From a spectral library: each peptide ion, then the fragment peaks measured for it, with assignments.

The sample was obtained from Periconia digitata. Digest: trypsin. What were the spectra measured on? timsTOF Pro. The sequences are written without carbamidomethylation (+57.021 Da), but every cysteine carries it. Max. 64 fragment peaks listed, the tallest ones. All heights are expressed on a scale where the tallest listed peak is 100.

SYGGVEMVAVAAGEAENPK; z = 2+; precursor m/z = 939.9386
  348.138 [1]
  358.209 [2] (y3+)
  419.146 [2]
  436.217 [3] (a5+)
  464.208 [7] (b5+)
  476.186 [2]
  530.214 [2]
  558.280 [4] (y5+)
  563.269 [2]
  573.264 [2]
  648.300 [2]
  687.319 [5] (y6+)
  692.318 [1]
  694.304 [2]
  696.302 [1] (a7+)
  706.286 [6] (b7-H2O+)
  708.296 [2]
  714.329 [2]
  724.292 [17] (b7+)
  738.358 [3]
  743.371 [2]
  744.347 [31] (y7+)
  775.376 [2]
  778.340 [4]
  795.368 [2] (a8+)
  796.368 [3]
  805.369 [3]
  807.360 [5]
  814.897 [3] (y17++)
  815.386 [30] (y8+)
  823.363 [21] (b8+)
  829.362 [2]
  868.399 [2] (y9-H2O+)
  870.436 [2]
  876.390 [2] (b9-H2O+)
  877.391 [6]
  886.423 [51] (y9+)
  894.403 [12] (b9+)
  906.445 [2]
  930.435 [5]
  948.462 [1]
  965.444 [5]
  975.465 [2] (b10-H2O+)
  985.491 [33] (y10+)
  993.468 [14] (b10+)
  1029.463 [3]
  1056.524 [35] (y11+)
  1059.527 [1]
  1064.506 [9] (b11+)
  1066.502 [2]
  1119.545 [2]
  1128.579 [1]
  1133.494 [1]
  1135.534 [5] (b12+)
  1155.594 [15] (y12+)
  1177.568 [1]
  1286.641 [6] (y13+)
  1415.688 [3] (y14+)
  1417.704 [2]
  1553.702 [3]
  1769.819 [2]
  1774.848 [4] (y18-NH3+)
  1796.762 [4]
  1878.882 [100] (parent+)
Estimated probability: 99%

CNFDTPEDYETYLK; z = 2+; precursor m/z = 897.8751
  275.080 [1] (b2+)
  422.147 [7] (b3+)
  423.255 [2] (y3+)
  520.143 [3] (b4-NH3+)
  524.305 [2] (y4+)
  537.172 [7] (b4+)
  594.218 [3]
  603.179 [3]
  620.212 [4] (b5-H2O+)
  621.192 [10] (b5-NH3+)
  629.785 [1] (y10++)
  631.295 [1]
  638.219 [18] (b5+)
  653.350 [2] (y5+)
  736.272 [1]
  816.407 [4] (y6+)
  864.312 [2] (b7+)
  888.868 [12] (parent-H2O++)
  931.443 [3] (y7+)
  1060.479 [2] (y8+)
  1157.528 [38] (y9+)
  1258.575 [10] (y10+)
  1373.599 [6] (y11+)
  1502.646 [1] (y12-H2O+)
  1520.668 [3] (y12+)
  1760.714 [4]
  1777.728 [15]
  1791.844 [1]
  1794.741 [100] (parent+)
  1796.106 [2]
  1805.672 [1]
Estimated probability: 99%

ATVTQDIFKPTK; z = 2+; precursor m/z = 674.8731
  254.145 [2] (b3-H2O+)
  345.210 [6] (y3+)
  355.193 [2] (b4-H2O+)
  373.202 [3] (b4+)
  458.220 [2] (internal TQDI)
  466.227 [1]
  473.303 [3] (y4+)
  501.259 [1] (b5+)
  530.788 [1] (y9-NH3++)
  587.280 [1]
  589.333 [4]
  602.346 [1]
  616.289 [3] (b6+)
  620.371 [7] (y5+)
  632.333 [2]
  639.356 [1] (y11++)
  665.865 [2] (parent-H2O++)
  711.359 [2] (b7-H2O+)
  729.376 [2] (b7+)
  733.452 [10] (y6+)
  831.462 [1] (y7-NH3+)
  848.479 [17] (y7+)
  858.425 [1] (b8-H2O+)
  931.482 [1]
  958.528 [1] (y8-H2O+)
  959.513 [4] (y8-NH3+)
  976.540 [15] (y8+)
  978.540 [1]
  1004.542 [2] (b9+)
  1024.542 [1]
  1060.567 [2] (y9-NH3+)
  1077.583 [34] (y9+)
  1159.644 [2]
  1176.653 [15] (y10+)
  1184.615 [1] (b11-H2O+)
  1209.566 [2]
  1259.690 [4] (y11-H2O+)
  1278.694 [6]
  1304.703 [1]
  1312.725 [1]
  1331.726 [10]
  1348.731 [100] (parent+)
Estimated probability: 99%

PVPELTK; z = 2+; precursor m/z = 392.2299
  216.142 [1]
  227.099 [3] (internal PE)
  326.168 [1] (internal VPE)
  340.183 [12] (internal PEL)
  361.240 [10] (y3+)
  423.224 [1] (b4+)
  441.228 [7] (internal PELT)
  472.273 [3] (y4-H2O+)
  490.285 [9] (y4+)
  501.273 [1]
  508.307 [2]
  569.337 [3] (y5-H2O+)
  587.334 [100] (y5+)
  668.399 [2] (y6-H2O+)
  686.404 [14] (y6+)
  827.474 [2]
Estimated probability: 99%